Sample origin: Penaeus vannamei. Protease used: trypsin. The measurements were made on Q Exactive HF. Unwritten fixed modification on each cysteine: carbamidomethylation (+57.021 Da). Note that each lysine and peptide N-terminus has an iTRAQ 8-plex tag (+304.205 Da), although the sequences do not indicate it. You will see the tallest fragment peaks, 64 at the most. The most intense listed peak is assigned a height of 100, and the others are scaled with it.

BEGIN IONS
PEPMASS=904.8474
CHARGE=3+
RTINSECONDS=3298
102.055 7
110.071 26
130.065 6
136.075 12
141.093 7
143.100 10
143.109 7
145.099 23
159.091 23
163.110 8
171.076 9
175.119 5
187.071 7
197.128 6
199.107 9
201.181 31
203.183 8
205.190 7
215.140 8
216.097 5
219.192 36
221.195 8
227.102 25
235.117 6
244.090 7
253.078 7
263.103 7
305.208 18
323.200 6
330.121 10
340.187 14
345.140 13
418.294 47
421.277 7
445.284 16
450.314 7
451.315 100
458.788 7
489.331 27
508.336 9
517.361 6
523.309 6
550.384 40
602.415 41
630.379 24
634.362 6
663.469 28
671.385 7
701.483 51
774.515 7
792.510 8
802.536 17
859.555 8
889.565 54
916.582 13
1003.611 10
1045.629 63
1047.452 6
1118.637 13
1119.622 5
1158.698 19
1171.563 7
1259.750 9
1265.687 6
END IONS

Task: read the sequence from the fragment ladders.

In neutral form, the 3+ precursor at m/z 904.8474 has a mass of 2711.520 Da.

y ladder (C-terminus first), start = water + proton (19.018):
y1 451.315: +432.297 = K(+304.21)
y2 550.384: +99.069 = V
y3 663.469: +113.085 = L/I
y4 792.510: +129.041 = E
y5 889.565: +97.055 = P
y6 1003.611: +114.046 = N
y7 1118.637: +115.026 = D
y8 1265.687: +147.050 = F
Difference between MH+ and the last y ion: 1446.84 = an unresolved gap

From the N-terminus, the b series, with one proton (1.007) as its origin:
b1 418.294: +417.287 = L/I with the terminal +304.21
b2 489.331: +71.037 = A
b3 602.415: +113.084 = L/I
b4 701.483: +99.068 = V
b5 802.536: +101.053 = T
b6 859.555: +57.019 = G
b7 916.582: +57.027 = G
b8 1045.629: +129.047 = E
b9 1158.698: +113.069 = L/I
b10 1259.750: +101.052 = T

Between the cleavages of b 1259.750 and y 1265.687, by the precursor mass: 188.10 = perhaps S + T (order unknown)

Putting the steps together: LALVTGGELT(188.10 Da)FDNPELVK. This is not a full sequence. I and L are not distinguished.

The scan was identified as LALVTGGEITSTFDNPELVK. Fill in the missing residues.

ST accounts for the 188.10 gap (calc. 188.080).
The whole peptide comes to 2711.521 Da, against 2711.520 measured.

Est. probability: 0.99
Matched peaks: 451.315 (y1+); 550.384 (y2+); 663.469 (y3+); 792.510 (y4+); 889.565 (y5+); 445.284 (y5++); 1003.611 (y6+); 1118.637 (y7+); 1265.687 (y8+); 418.294 (b1+); 489.331 (b2+); 602.415 (b3+); 701.483 (b4+); 802.536 (b5+); 859.555 (b6+); 916.582 (b7+); 1045.629 (b8+); 1158.698 (b9+); 1259.750 (b10+); 187.071 (internal-GE); 197.128 (internal-IT-H2O); 199.107 (internal-PE-CO); 215.140 (internal-IT); 216.097 (internal-TGG); 227.102 (internal-PE); 244.090 (internal-GGE); 263.103 (internal-FD); 340.187 (internal-PEL); 345.140 (internal-TGGE); 102.055 (imm. E)